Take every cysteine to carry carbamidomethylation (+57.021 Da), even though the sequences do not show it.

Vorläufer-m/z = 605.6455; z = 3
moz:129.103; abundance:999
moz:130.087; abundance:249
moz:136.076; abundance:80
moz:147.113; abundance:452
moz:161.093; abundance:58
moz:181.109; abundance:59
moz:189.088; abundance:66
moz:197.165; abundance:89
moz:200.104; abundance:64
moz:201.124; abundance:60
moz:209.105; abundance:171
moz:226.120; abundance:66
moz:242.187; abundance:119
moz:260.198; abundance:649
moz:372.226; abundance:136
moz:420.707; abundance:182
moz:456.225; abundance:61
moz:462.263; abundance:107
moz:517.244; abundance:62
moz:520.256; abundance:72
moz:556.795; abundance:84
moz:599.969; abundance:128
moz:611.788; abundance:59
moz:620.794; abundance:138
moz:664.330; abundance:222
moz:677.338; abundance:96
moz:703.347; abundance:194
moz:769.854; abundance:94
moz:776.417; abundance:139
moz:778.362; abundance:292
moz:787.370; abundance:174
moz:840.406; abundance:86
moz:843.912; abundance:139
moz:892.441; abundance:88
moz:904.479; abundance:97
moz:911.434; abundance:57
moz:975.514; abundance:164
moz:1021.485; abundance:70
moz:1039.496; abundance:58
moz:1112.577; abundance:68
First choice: KLCDSVHAQSNLSDIK, 99%
Mass error: +8.5 ppm; Matched intensity: 86%; Backbone bonds with an ion: 11 of 15; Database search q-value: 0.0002; Protein: Uncharacterized protein (NEMVEDRAFT_v1g210724, A7SDT8); Protein positions: 88-103
Peaks accounted for:
moz:129.103; abundance:999; ann:y1-H2O
moz:130.087; abundance:249; ann:y1-NH3
moz:136.076; abundance:80; ann:unassigned
moz:147.113; abundance:452; ann:y1
moz:161.093; abundance:58; ann:unassigned
moz:181.109; abundance:59; ann:internal HA-CO
moz:189.088; abundance:66; ann:unassigned
moz:197.165; abundance:89; ann:unassigned
moz:200.104; abundance:64; ann:internal AQ
moz:201.124; abundance:60; ann:internal LS
moz:209.105; abundance:171; ann:internal HA
moz:226.120; abundance:66; ann:unassigned
moz:242.187; abundance:119; ann:b2
moz:260.198; abundance:649; ann:y2
moz:372.226; abundance:136; ann:unassigned
moz:420.707; abundance:182; ann:b7^2
moz:456.225; abundance:61; ann:b8^2
moz:462.263; abundance:107; ann:y4
moz:517.244; abundance:62; ann:b4
moz:520.256; abundance:72; ann:b9^2
moz:556.795; abundance:84; ann:y10^2
moz:599.969; abundance:128; ann:precursor-NH3^3
moz:611.788; abundance:59; ann:b11-H2O^2
moz:620.794; abundance:138; ann:b11^2
moz:664.330; abundance:222; ann:unassigned
moz:677.338; abundance:96; ann:b12^2
moz:703.347; abundance:194; ann:b6
moz:769.854; abundance:94; ann:b14-NH3^2
moz:776.417; abundance:139; ann:y7
moz:778.362; abundance:292; ann:b14^2
moz:787.370; abundance:174; ann:y14^2
moz:840.406; abundance:86; ann:b7
moz:843.912; abundance:139; ann:y15^2
moz:892.441; abundance:88; ann:unassigned
moz:904.479; abundance:97; ann:y8
moz:911.434; abundance:57; ann:unassigned
moz:975.514; abundance:164; ann:y9
moz:1021.485; abundance:70; ann:b9-H2O
moz:1039.496; abundance:58; ann:b9
moz:1112.577; abundance:68; ann:y10

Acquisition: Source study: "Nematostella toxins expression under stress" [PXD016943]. Sample species: Nematostella vectensis. Experimental condition: material: whole polyps (3 females pooled); strain: North Carolina population; treatment: control (20 °C, normal conditions). The digest was prepared with trypsin. Acquired on Q Exactive with HCD.